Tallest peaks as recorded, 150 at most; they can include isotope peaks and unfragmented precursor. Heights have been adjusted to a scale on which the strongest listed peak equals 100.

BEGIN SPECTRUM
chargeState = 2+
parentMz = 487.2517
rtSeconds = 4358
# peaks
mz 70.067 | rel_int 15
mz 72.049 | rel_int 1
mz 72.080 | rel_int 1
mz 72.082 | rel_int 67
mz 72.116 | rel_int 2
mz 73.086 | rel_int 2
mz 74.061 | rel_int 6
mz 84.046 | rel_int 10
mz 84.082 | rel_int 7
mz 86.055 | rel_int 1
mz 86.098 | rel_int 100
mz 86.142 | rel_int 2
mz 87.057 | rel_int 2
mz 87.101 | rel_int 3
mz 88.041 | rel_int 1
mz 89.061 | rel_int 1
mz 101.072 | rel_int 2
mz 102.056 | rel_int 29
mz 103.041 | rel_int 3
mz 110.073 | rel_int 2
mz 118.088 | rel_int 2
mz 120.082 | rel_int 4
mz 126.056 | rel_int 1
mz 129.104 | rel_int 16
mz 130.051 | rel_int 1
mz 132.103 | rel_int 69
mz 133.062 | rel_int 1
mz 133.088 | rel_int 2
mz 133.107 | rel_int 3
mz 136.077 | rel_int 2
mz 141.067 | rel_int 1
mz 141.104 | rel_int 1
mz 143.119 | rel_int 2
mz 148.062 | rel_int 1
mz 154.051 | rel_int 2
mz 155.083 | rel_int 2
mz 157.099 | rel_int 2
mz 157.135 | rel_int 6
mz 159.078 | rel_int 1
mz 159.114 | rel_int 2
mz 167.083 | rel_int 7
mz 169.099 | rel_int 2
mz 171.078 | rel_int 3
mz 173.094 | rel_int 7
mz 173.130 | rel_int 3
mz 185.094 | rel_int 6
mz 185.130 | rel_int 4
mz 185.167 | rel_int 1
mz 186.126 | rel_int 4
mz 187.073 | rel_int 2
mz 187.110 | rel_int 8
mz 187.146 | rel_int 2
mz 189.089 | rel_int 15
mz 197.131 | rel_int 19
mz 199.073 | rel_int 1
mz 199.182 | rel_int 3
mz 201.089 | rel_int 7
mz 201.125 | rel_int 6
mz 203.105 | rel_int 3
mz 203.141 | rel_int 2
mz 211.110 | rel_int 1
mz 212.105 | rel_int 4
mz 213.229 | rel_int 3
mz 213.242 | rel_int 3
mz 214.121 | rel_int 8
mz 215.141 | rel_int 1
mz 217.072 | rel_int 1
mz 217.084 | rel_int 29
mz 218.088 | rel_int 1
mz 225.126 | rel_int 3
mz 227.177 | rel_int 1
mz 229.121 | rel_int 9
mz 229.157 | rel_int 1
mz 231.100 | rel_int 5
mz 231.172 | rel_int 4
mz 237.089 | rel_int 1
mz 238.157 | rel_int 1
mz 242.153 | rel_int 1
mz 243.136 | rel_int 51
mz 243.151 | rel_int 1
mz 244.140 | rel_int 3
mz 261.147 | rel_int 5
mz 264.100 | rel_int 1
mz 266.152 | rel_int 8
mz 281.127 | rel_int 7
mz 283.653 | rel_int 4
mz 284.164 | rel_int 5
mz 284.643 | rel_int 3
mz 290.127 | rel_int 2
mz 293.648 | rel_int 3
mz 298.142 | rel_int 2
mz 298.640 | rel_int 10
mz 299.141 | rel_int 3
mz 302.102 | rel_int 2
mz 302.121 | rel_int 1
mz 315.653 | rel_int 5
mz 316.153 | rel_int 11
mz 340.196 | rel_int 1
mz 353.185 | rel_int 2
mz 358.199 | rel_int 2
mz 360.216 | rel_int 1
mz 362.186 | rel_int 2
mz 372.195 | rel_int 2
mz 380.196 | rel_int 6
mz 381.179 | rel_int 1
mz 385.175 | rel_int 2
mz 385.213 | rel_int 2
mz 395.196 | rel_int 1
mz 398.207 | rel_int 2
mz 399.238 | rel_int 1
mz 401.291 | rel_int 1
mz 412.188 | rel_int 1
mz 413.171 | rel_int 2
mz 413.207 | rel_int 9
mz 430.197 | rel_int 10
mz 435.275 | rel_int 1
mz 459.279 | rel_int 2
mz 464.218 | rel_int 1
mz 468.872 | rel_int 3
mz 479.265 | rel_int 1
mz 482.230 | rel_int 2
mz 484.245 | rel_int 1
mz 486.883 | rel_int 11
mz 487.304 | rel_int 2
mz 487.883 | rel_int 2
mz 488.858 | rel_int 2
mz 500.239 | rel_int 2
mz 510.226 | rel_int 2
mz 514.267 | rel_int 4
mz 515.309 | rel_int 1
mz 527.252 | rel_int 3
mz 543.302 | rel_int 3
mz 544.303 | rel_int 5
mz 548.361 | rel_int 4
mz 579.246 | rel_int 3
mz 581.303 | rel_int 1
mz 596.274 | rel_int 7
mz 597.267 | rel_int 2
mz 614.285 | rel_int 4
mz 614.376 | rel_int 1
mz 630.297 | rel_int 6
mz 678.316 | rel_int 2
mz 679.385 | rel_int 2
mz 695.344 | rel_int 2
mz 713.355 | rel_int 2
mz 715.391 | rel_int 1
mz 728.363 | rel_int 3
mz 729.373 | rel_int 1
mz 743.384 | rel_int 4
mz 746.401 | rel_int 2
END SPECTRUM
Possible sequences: {"SEVNPSVEL": "near certain, 99%"}
Precursor error: +12.8 ppm
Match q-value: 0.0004
Protein match: Microtubule organization protein AKNA (AKNA, Q7Z591)
Organism: Homo sapiens
Neutral mass: 972.489 Da
Residues the ladder does not order: S1-E2
Fragment ions:
y1	132.103
y2	261.147
y3	360.216
y5	544.303
b2	217.084
b3	316.153
b4	430.197
b5	527.252
b6	614.285
b7	713.355
y2-H2O	243.136
b2-H2O	199.073
b3-H2O	298.142
b4-H2O	412.188
b4-NH3	413.171
b5-NH3	510.226
b6-H2O	596.274
b7-H2O	695.344
a2	189.089
int(PS-CO)	157.099
int(SV-CO)	159.114
int(PS-H2O)	167.083
int(SV-H2O)	169.099
int(PS)	185.094
int(VN-CO)	186.126
int(SV)	187.110
int(EV-CO)	201.125
int(EV-H2O)	211.110
int(NP)	212.105
int(VN)	214.121
int(EV)	229.121
int(PSV-H2O)	266.152
int(NPS-H2O)	281.127
int(PSV)	284.164
int(NPS)	299.141
int(VNPS)	398.207
int(PSVE)	413.207
P immonium	70.067
V immonium	72.082
E-H2O immonium	84.046
L/I immonium	86.098
N immonium	87.057
E immonium	102.056
V immonium iso1	73.086
L/I immonium iso1	87.101
y1 iso1	133.107
b2 iso1	218.088
y2-H2O iso1	244.140

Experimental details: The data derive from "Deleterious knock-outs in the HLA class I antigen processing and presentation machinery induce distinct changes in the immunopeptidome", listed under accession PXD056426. Organism(s): Homo sapiens. No digest: the peptides were measured without adding a protease. Note that the data were acquired on Q Exactive HF with HCD fragmentation.